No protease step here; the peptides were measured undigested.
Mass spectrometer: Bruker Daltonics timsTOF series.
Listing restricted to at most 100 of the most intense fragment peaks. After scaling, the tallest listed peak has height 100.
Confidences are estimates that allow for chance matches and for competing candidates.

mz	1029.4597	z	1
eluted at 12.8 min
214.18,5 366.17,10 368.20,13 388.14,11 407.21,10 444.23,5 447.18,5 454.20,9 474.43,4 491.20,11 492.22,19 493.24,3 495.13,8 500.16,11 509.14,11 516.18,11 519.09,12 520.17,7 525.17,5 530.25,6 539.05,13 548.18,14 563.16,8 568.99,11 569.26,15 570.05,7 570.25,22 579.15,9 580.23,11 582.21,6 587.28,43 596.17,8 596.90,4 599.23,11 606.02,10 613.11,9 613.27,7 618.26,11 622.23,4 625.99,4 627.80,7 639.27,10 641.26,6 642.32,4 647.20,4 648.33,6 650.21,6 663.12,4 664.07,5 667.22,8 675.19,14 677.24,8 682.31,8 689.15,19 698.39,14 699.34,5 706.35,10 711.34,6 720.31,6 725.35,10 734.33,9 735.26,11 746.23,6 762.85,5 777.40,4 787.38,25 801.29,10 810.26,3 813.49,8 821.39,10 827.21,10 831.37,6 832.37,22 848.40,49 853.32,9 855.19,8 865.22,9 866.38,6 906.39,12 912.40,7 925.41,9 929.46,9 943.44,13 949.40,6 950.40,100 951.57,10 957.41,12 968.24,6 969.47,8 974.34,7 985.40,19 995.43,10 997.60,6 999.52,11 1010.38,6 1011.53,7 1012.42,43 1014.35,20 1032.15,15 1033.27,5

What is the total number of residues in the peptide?
The peptide is 9 residues long.

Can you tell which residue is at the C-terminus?
It is tyrosine (Y).

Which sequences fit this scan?
NESGKAFNY
Probability: 0.99

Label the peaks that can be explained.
{"642.32": "y5", "699.34": "y6 +G", "388.14": "b4", "587.28": "b6 +KA", "734.33": "b7 +F", "848.40": "b8 +N", "682.31": "y6-NH3", "569.26": "b6-H2O", "570.25": "b6-NH3", "831.37": "b8-NH3", "706.35": "a7", "1012.42": "p-NH3"}

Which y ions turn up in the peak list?
y5 and y6.

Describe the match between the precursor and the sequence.
Referenced to the computed m/z of 1029.4636, the error is -3.8 ppm.

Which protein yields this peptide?
Zinc finger protein 813 (ZNF813, Q6ZN06), residues 218 to 226 (other genes whose proteins hold it: 2).

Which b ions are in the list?
b4, b6, b7 and b8.